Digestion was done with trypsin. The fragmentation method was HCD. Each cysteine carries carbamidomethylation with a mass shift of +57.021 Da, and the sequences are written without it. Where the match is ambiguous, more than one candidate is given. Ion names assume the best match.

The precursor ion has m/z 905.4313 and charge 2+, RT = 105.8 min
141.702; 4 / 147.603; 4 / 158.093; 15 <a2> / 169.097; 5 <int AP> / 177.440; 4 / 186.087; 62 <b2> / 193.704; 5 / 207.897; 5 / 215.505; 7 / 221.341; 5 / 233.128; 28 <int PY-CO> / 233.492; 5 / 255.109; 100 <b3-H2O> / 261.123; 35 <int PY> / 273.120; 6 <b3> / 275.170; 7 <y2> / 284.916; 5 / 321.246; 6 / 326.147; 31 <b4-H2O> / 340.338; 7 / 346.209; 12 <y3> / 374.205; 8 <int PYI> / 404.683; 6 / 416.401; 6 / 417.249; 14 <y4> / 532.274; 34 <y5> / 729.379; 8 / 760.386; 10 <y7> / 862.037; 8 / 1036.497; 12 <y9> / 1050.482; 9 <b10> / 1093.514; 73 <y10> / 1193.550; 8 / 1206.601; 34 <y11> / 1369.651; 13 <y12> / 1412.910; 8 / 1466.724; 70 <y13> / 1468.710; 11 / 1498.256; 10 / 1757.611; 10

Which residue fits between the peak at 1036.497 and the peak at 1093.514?
Between the peaks lies a gap of 57.017, matching glycine (G), for which the residue mass is 57.021.

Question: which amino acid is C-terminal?
Lysine [K].

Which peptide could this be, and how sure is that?
NASAPYIGFEEVDAAQK 90%